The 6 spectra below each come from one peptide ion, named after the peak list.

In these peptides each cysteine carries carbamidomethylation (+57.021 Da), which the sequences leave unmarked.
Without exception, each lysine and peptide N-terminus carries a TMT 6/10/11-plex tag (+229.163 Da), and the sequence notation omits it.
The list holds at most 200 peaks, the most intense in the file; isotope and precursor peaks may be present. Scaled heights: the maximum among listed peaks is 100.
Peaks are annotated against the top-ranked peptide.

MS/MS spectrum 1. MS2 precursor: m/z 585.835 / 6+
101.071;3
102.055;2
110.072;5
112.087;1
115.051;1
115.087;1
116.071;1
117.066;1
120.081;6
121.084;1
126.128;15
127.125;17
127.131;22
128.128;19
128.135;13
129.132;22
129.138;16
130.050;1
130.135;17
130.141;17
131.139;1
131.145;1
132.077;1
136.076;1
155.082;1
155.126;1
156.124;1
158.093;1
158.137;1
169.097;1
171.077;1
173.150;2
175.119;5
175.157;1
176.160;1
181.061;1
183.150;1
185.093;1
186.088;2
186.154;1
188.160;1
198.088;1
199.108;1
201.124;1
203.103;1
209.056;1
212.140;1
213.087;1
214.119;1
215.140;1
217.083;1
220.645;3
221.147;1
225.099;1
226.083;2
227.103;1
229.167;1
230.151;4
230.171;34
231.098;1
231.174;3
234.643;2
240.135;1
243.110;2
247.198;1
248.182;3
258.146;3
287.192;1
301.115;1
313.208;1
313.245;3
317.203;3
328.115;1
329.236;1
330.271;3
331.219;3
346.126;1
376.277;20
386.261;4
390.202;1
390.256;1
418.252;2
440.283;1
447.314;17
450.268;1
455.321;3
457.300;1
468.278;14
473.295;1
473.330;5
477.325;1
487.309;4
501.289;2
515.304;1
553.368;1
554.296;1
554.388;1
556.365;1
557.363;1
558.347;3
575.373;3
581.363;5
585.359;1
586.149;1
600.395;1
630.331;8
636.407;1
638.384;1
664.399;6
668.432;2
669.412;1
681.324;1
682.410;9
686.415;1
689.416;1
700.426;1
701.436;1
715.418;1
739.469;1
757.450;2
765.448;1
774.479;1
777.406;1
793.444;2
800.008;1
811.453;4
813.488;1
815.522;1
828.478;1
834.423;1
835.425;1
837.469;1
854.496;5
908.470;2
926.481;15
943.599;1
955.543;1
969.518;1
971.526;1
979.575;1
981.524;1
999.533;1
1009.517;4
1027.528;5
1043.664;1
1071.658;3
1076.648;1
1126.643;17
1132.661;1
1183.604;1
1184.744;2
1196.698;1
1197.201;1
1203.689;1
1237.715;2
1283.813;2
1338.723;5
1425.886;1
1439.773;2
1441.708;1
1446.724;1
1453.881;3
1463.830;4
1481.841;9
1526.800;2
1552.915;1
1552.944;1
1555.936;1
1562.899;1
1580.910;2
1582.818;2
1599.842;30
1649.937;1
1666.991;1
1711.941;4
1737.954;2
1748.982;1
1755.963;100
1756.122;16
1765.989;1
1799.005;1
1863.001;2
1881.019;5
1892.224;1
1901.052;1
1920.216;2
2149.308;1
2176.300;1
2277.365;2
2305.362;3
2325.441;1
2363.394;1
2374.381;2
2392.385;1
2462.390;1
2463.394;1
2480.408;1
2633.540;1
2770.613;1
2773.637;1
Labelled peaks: 230.171 (cleaved tag) | 127.131 (tag reporter) | 129.132 (tag reporter) | 376.277 (y1) | 128.128 (tag reporter) | 127.125 (tag reporter) | 130.135 (tag reporter) | 130.141 (tag reporter) | 447.314 (y2) | 129.138 (tag reporter) | 126.128 (tag reporter) | 926.481 (b6) | 468.278 (b2) | 128.135 (tag reporter) | 682.410 (b4) | 1481.841 (b9) | 664.399 (b4-H2O) | 581.363 (b3) | 1881.019 (b13) | 854.496 (int. PKVNAD) | 110.072 (immonium H) | 1027.528 (b7) | 1009.517 (b7-H2O) | 811.453 (b5) | 1463.830 (b9-H2O) | 101.071 (immonium Q) | 558.347 (y3-NH3) | 231.174 (cleaved tag isotope) | 575.373 (y3) | 331.219 (b1) | 1863.001 (b13-H2O) | 234.643 (b2(2+)) | 1580.910 (b10) | 908.470 (b6-H2O) | 793.444 (b5-H2O) | 102.055 (immonium E) | 668.432 (int. PKVN) | 553.368 (a3) | 440.283 (a2) | 2480.408 (b16) | 557.363 (y3-H2O) | 554.388 (int. PKV) | 346.126 (int. TED) | 131.139 (tag reporter) | 689.416 (y4) | 556.365 (int. TPK) | 1799.005 (y12-NH3) | 600.395 (int. IEK) | 999.533 (a7) | 450.268 (b2-H2O) | 1562.899 (b10-H2O) | 1765.989 (b12) | 700.426 (int. EKVN) | 739.469 (int. PKVNA) | 131.145 (tag reporter) | 715.418 (int. DIEK) | 301.115 (int. NAD) | 2463.394 (b16-H2O isotope) | 1552.915 (a10) | 328.115 (int. TED-H2O) | 2462.390 (b16-H2O)
Possible identities:
  THLTEDTPKVNADIEKVNQNQAK - confident
Protein: Sterol-4-alpha-carboxylate 3-dehydrogenase, decarboxylating (NSDHL, Q15738)

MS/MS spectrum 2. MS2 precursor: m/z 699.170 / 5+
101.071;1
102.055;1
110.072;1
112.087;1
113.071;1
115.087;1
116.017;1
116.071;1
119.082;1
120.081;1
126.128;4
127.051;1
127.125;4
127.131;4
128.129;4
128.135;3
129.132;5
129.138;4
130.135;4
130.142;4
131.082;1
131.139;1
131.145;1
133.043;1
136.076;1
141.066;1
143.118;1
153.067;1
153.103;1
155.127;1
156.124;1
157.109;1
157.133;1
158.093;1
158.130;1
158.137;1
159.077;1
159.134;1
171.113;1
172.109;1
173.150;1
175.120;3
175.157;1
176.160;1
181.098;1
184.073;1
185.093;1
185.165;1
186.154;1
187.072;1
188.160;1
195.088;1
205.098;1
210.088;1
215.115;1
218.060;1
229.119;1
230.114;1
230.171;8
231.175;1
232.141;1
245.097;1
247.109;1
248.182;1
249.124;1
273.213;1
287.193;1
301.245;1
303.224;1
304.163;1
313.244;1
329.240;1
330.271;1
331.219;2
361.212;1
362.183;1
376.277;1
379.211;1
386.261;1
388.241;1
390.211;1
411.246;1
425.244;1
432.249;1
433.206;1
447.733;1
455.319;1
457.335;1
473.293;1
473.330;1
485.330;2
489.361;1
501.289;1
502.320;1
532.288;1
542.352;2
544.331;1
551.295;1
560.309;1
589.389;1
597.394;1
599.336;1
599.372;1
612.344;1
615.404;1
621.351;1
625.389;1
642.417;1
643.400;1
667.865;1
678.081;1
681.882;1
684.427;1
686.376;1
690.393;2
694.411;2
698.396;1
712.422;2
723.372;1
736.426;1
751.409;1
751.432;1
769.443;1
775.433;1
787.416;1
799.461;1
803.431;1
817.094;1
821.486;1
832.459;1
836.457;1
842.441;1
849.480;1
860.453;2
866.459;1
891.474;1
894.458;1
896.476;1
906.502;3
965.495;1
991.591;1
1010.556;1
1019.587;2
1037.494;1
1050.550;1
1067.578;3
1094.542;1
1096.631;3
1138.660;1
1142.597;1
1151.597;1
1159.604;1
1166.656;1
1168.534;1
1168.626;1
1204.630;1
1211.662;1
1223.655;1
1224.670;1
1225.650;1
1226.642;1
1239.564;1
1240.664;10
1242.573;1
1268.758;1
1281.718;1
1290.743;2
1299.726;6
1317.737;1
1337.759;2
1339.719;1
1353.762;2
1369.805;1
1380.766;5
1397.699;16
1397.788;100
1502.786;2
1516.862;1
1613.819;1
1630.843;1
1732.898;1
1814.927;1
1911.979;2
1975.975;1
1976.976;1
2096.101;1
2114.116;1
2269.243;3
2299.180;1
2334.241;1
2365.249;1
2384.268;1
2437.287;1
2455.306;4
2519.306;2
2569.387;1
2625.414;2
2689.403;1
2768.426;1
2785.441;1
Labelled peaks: 230.171 (cleaved tag) | 129.132 (tag reporter) | 127.125 (tag reporter) | 130.135 (tag reporter) | 126.128 (tag reporter) | 128.129 (tag reporter) | 2455.306 (y17-CH4SO) | 127.131 (tag reporter) | 129.138 (tag reporter) | 130.142 (tag reporter) | 1096.631 (y7) | 175.120 (y1) | 128.135 (tag reporter) | 2269.243 (y15-CH4SO) | 860.453 (b7) | 542.352 (b4) | 485.330 (b3) | 2625.414 (y19-CH4SO) | 1502.786 (y10) | 2519.306 (y17) | 1911.979 (y14-CH4SO) | 386.261 (b2) | 1339.719 (y9) | 643.400 (b5) | 133.043 (immonium C(cam)) | 2384.268 (y16-CH4SO) | 686.376 (precursor-CH4SO(5+)) | 136.076 (immonium Y) | 625.389 (b5-H2O) | 1211.662 (y8) | 1516.862 (b11) | 329.240 (b1) | 803.431 (b6) | 1630.843 (y11) | 457.335 (a3) | 158.093 (y1-NH3) | 615.404 (a5) | 101.071 (immonium Q) | 2689.403 (y19) | 112.087 (immonium R-NH3) | 301.245 (a1) | 231.175 (cleaved tag isotope) | 157.109 (y1-H2O) | 1814.927 (y13-CH4SO) | 1613.819 (y11-NH3) | 842.441 (b7-H2O) | 1975.975 (y14) | 2785.441 (y20-CH4SO) | 775.433 (a6) | 832.459 (a7) | 1159.604 (b10) | 551.295 (y4) | 131.139 (tag reporter) | 1976.976 (y14 isotope) | 131.145 (tag reporter)
Possible identities:
  VGVGTCGIADKPM[+15.9949]TQYQDTSKYNVR - fairly confident
Protein: Survival of motor neuron-related-splicing factor 30 (SMNDC1, O75940)

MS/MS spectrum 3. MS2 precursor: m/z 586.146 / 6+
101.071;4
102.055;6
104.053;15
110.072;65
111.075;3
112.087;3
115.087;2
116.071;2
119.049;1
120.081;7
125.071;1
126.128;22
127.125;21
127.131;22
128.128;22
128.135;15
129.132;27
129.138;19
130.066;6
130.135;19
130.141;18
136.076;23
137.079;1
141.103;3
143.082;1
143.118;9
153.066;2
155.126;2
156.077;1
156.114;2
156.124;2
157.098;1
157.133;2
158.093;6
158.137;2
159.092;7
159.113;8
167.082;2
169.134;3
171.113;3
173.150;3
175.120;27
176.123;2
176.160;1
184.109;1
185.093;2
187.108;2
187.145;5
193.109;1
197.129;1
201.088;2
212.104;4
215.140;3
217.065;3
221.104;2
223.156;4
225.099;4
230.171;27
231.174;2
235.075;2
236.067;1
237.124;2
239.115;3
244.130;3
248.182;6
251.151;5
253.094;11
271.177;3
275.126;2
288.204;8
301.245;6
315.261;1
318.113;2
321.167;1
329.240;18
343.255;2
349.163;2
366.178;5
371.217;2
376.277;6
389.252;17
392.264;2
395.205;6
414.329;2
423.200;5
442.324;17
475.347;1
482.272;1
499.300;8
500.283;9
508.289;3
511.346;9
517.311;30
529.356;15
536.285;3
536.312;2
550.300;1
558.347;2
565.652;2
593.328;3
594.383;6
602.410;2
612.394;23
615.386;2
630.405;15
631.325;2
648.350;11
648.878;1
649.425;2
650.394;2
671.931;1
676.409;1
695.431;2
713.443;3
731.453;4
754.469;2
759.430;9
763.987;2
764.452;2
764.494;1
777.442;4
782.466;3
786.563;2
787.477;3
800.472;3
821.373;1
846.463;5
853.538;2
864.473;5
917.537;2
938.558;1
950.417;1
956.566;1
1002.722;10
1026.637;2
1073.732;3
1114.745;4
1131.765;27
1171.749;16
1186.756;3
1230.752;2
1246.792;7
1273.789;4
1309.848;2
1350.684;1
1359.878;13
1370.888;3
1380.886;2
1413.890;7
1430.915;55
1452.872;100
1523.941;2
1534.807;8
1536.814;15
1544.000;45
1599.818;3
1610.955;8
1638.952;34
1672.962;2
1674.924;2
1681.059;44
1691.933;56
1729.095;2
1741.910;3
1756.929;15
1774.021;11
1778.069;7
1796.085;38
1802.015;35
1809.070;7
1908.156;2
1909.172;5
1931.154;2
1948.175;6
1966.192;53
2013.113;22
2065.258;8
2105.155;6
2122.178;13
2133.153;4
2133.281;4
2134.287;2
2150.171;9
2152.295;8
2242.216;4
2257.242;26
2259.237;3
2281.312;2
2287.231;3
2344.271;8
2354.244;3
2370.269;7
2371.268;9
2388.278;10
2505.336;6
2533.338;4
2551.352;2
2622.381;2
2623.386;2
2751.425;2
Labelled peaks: 1452.872 (b6) | 110.072 (immonium H) | 1802.015 (b8) | 1638.952 (b7) | 517.311 (y4) | 230.171 (cleaved tag) | 129.132 (tag reporter) | 175.120 (y1) | 136.076 (immonium Y) | 126.128 (tag reporter) | 127.131 (tag reporter) | 2013.113 (b10) | 128.128 (tag reporter) | 127.125 (tag reporter) | 130.135 (tag reporter) | 129.138 (tag reporter) | 130.141 (tag reporter) | 389.252 (y3) | 104.053 (immonium M) | 128.135 (tag reporter) | 2122.178 (a11) | 1774.021 (a8) | 648.350 (y5) | 2388.278 (b13) | 2371.268 (b13-H2O isotope) | 500.283 (y4-NH3) | 2150.171 (b11) | 1610.955 (a7) | 499.300 (y4-H2O) | 288.204 (y2) | 2370.269 (b13-H2O) | 159.092 (immonium W) | 102.055 (immonium E) | 158.093 (y1-NH3) | 101.071 (immonium Q) | 2133.153 (b11-NH3) | 2533.338 (b14-H2O) | 271.177 (y2-NH3) | 2287.231 (b12) | 1073.732 (b3) | 2259.237 (a12) | 111.075 (immonium H isotope) | 112.087 (immonium R-NH3) | 2622.381 (b15) | 349.163 (int. PNH) | 2751.425 (b16) | 631.325 (y5-NH3) | 176.123 (y1 isotope) | 231.174 (cleaved tag isotope) | 2551.352 (b14) | 392.264 (b4(3+)) | 2623.386 (b15 isotope) | 137.079 (immonium Y isotope)
Possible identities:
  KKETYDWYPNHHTYAELMQTLR - confident
Protein: Small ribosomal subunit protein mS33 (MRPS33, Q9Y291)

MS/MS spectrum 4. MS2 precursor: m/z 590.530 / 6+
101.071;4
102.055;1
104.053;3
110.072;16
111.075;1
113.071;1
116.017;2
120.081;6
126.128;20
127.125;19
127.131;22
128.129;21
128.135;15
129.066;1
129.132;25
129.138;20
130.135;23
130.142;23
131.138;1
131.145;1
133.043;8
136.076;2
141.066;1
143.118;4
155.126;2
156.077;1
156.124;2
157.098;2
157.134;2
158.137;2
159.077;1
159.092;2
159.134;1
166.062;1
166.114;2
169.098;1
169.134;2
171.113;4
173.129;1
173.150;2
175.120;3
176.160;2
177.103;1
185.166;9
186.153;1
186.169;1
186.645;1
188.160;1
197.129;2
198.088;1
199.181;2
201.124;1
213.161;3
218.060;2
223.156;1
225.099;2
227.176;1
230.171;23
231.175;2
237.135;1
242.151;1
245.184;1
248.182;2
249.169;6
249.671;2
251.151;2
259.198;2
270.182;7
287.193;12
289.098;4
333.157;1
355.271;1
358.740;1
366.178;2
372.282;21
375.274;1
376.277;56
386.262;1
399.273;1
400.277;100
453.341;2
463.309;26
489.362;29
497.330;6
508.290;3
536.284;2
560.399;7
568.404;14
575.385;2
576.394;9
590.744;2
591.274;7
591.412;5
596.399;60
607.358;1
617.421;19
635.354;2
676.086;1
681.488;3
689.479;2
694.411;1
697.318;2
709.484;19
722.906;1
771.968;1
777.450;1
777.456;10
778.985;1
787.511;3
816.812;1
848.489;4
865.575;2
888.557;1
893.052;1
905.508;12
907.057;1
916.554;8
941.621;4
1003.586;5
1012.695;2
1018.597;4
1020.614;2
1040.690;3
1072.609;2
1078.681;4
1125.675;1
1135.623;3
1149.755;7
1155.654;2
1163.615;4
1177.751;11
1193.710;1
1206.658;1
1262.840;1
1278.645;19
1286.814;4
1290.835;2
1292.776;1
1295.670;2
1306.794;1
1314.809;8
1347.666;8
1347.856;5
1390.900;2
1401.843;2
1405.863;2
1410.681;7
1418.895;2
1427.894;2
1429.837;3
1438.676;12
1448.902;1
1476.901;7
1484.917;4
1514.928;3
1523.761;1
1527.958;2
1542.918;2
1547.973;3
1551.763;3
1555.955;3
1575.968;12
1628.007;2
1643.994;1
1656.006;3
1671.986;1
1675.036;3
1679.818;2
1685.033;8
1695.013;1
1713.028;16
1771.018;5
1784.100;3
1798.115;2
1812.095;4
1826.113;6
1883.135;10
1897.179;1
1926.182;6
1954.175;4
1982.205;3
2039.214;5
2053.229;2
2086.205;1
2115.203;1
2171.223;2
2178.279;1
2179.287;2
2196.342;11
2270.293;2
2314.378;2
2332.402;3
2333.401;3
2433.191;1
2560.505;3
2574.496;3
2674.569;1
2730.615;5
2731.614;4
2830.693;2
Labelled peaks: 400.277 (b2) | 596.399 (b4) | 376.277 (y1) | 489.362 (y2) | 129.132 (tag reporter) | 230.171 (cleaved tag) | 130.142 (tag reporter) | 130.135 (tag reporter) | 127.131 (tag reporter) | 372.282 (a2) | 128.129 (tag reporter) | 126.128 (tag reporter) | 129.138 (tag reporter) | 127.125 (tag reporter) | 709.484 (b5) | 617.421 (y4) | 110.072 (immonium H) | 128.135 (tag reporter) | 568.404 (a4) | 287.193 (b1) | 905.508 (y7) | 1177.751 (int. PKKEVH) | 777.456 (y5) | 185.166 (int. VL-CO) | 133.043 (immonium C(cam)) | 560.399 (y3) | 270.182 (int. LVG) | 497.330 (b3) | 2730.615 (y19) | 143.118 (int. GL-CO) | 289.098 (int. GAC) | 2731.614 (y19 isotope) | 171.113 (int. GL) | 848.489 (y6) | 1018.597 (y8) | 101.071 (int. GA-CO) | 941.621 (int. PKKE) | 1040.690 (int. PKKEV) | 2560.505 (y17) | 2333.401 (y15 isotope) | 681.488 (a5) | 213.161 (int. VL) | 2332.402 (y15) | 169.134 (int. PV-CO) | 231.175 (cleaved tag isotope) | 2314.378 (y15-H2O) | 251.151 (int. HL) | 259.198 (a1) | 865.575 (b7) | 1155.654 (y9) | 218.060 (int. CG) | 197.129 (int. PV) | 366.178 (int. LDH) | 157.098 (int. VG) | 199.181 (int. LL-CO) | 242.151 (int. LGA) | 245.184 (y2(2+)) | 131.138 (tag reporter) | 186.169 (int. VL-CO isotope) | 102.055 (immonium E) | 223.156 (int. HL-CO) | 111.075 (immonium H isotope) | 227.176 (int. LL) | 129.066 (int. GA) | 237.135 (int. VH) | 131.145 (tag reporter)
Possible identities:
  GIPVLVGLLDHPKKEVHLGACGALK - confident
Protein: Catenin delta-1 (CTNND1, O60716)

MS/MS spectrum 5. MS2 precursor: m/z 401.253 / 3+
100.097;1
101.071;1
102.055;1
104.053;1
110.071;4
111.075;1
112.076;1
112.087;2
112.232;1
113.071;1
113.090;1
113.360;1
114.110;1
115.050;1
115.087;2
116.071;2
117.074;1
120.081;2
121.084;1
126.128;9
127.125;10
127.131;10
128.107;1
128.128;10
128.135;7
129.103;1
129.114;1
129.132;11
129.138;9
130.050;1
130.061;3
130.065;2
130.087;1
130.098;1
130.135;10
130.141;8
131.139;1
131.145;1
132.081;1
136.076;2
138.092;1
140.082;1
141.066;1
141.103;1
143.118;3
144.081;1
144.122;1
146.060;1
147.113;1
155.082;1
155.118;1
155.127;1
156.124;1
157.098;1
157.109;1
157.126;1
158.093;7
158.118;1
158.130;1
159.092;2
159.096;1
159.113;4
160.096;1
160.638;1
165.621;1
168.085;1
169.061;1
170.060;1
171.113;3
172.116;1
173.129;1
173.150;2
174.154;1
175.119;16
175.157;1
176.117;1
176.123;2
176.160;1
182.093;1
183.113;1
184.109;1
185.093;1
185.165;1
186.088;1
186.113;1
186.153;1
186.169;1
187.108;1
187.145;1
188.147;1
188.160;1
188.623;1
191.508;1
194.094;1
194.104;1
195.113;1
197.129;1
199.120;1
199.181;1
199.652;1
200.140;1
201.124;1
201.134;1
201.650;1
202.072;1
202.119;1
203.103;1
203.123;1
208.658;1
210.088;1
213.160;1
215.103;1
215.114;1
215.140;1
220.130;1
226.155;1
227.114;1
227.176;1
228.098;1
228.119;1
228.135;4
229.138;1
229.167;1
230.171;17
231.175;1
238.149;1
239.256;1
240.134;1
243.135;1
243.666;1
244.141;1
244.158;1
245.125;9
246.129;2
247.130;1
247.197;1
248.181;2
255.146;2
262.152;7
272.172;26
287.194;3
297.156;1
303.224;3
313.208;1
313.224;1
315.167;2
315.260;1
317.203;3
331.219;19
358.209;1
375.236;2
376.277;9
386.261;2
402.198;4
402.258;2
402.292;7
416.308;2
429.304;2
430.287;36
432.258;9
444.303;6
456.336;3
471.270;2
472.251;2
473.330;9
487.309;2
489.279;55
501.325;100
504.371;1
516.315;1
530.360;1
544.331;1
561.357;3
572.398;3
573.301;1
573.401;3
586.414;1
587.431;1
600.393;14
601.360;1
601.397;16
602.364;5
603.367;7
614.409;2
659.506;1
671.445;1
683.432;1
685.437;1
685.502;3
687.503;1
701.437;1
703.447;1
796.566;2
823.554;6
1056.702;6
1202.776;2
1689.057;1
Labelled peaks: 501.325 (b3) | 489.279 (y5) | 430.287 (b2) | 331.219 (b1) | 230.171 (cleaved tag) | 175.119 (y1) | 600.393 (b4) | 129.132 (tag reporter) | 127.131 (tag reporter) | 130.135 (tag reporter) | 128.128 (tag reporter) | 127.125 (tag reporter) | 245.125 (y2-NH3) | 432.258 (y4) | 129.138 (tag reporter) | 473.330 (a3) | 126.128 (tag reporter) | 130.141 (tag reporter) | 128.135 (tag reporter) | 262.152 (y2) | 158.093 (y1-NH3) | 602.364 (y6) | 228.135 (int. IGG) | 143.118 (int. VA-CO) | 303.224 (a1) | 572.398 (a4) | 171.113 (int. VA) | 112.087 (immonium R-NH3) | 315.167 (int. GGIS) | 375.236 (y3) | 471.270 (y5-H2O) | 472.251 (y5-NH3) | 246.129 (y2-NH3 isotope) | 176.123 (y1 isotope) | 701.437 (y7) | 185.165 (int. VI-CO) | 231.175 (cleaved tag isotope) | 201.124 (int. IS) | 358.209 (y3-NH3) | 157.109 (y1-H2O) | 131.139 (tag reporter) | 115.050 (int. GG) | 229.138 (int. IGG isotope) | 131.145 (tag reporter) | 144.122 (int. VA-CO isotope) | 183.113 (int. IS-H2O) | 244.141 (y2-H2O) | 172.116 (int. VA isotope) | 247.130 (y2-NH3 2nd isotope) | 213.160 (int. VI) | 173.129 (int. IS-CO) | 129.114 (immonium R) | 113.090 (immonium R-NH3 isotope)
Possible identities:
  TVAVIGGISR - confident
Protein: Probable ATP-dependent RNA helicase DDX23 (DDX23, Q9BUQ8)

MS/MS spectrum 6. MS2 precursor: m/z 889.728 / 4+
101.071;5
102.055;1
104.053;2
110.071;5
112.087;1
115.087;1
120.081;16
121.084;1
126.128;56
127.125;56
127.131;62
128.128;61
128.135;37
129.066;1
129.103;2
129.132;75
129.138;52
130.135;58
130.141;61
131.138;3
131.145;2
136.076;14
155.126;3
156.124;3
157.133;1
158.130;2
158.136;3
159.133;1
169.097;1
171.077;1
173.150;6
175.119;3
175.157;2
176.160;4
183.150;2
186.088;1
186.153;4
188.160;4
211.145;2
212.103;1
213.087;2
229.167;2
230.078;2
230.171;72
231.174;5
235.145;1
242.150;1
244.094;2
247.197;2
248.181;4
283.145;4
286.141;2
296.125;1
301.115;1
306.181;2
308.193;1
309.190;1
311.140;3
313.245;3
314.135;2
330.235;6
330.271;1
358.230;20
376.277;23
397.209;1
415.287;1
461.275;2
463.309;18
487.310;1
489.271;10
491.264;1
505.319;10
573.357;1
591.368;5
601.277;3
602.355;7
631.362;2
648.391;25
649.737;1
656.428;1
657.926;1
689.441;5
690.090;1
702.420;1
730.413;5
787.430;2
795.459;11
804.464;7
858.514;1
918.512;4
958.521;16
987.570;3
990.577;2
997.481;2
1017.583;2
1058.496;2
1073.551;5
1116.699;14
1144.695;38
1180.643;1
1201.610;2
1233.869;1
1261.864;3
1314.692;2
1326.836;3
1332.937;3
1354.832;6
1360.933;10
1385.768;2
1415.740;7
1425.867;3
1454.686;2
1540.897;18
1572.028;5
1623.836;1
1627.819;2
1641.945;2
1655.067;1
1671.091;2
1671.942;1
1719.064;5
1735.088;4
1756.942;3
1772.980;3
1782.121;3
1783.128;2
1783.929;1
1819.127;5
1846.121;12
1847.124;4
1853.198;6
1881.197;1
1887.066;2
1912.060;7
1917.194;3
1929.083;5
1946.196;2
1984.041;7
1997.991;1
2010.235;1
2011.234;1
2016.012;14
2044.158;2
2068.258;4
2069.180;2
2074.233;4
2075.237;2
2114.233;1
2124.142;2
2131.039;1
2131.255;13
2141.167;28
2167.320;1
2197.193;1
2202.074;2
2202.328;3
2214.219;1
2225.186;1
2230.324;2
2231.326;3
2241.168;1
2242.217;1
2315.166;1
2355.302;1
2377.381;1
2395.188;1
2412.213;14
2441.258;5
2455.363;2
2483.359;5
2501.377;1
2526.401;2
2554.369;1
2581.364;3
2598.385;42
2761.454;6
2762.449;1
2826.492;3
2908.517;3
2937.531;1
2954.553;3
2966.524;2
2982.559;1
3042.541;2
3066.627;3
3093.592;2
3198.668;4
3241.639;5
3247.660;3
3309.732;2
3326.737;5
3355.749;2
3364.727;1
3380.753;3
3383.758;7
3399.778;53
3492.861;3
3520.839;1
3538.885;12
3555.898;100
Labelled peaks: 3555.898 (precursor) | 129.132 (tag reporter) | 230.171 (cleaved tag) | 127.131 (tag reporter) | 130.141 (tag reporter) | 128.128 (tag reporter) | 130.135 (tag reporter) | 126.128 (tag reporter) | 127.125 (tag reporter) | 129.138 (tag reporter) | 2598.385 (b19) | 1144.695 (b6) | 128.135 (tag reporter) | 2141.167 (b15) | 648.391 (y4) | 376.277 (y1) | 358.230 (b1) | 1540.897 (b10) | 463.309 (y2) | 120.081 (immonium F) | 958.521 (y6) | 2412.213 (y19) | 2016.012 (y15) | 136.076 (immonium Y) | 1116.699 (a6) | 795.459 (y5) | 489.271 (b2) | 1912.060 (b13-NH3) | 602.355 (b3) | 1415.740 (y10) | 330.235 (a1) | 2761.454 (b20) | 1354.832 (b8) | 730.413 (b4) | 231.174 (cleaved tag isotope) | 591.368 (y3) | 1929.083 (b13) | 1073.551 (y7) | 101.071 (immonium Q) | 2483.359 (b18) | 3198.668 (y24) | 283.145 (int. YF-CO) | 1326.836 (a8) | 2908.517 (b21) | 1772.980 (b12) | 131.138 (tag reporter) | 1425.867 (b9) | 2581.364 (b19-NH3) | 2826.492 (y21) | 311.140 (int. YF) | 2954.553 (y22) | 1627.819 (y12) | 3093.592 (b23) | 131.145 (tag reporter) | 2124.142 (b15-NH3) | 2202.074 (y17) | 461.275 (a2) | 1641.945 (b11) | 314.135 (int. PDT) | 1201.610 (y8) | 213.087 (int. PD) | 183.150 (int. PL-CO) | 787.430 (b5) | 104.053 (immonium M) | 244.094 (int. QD) | 2455.363 (a18) | 1314.692 (y9) | 631.362 (y4-NH3) | 211.145 (int. PL) | 2225.186 (b16-NH3) | 186.088 (int. QG) | 296.125 (int. PDT-H2O) | 415.287 (int. GK) | 2937.531 (y22-NH3) | 397.209 (int. PLAD) | 112.087 (immonium R-NH3) | 242.150 (int. LQ) | 2762.449 (b20 isotope) | 2242.217 (b16) | 2395.188 (y19-NH3) | 573.357 (y3-H2O) | 656.428 (int. LQGK) | 2131.039 (y16) | 702.420 (a4) | 1997.991 (y15-H2O) | 121.084 (immonium F isotope) | 2214.219 (a16) | 2355.302 (b17) | 2315.166 (y18) | 1783.929 (y13)
Possible identities:
  QMLQGKPLADTMRPDTLQDYFGQSK - confident
Protein: ATPase WRNIP1 (WRNIP1, Q96S55)

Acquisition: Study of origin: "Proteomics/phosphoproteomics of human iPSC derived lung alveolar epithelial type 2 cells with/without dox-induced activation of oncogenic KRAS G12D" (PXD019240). Origin (species): Homo sapiens. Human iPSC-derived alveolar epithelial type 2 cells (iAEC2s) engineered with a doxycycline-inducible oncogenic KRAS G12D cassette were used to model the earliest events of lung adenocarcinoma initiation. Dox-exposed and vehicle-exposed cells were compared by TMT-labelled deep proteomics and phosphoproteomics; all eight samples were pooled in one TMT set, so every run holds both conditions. The protease here was trypsin. For these measurements the instrument was Q Exactive HF-X. Peaks come from MaxQuant's processed lists, in which most multiply charged fragments are given as 1+.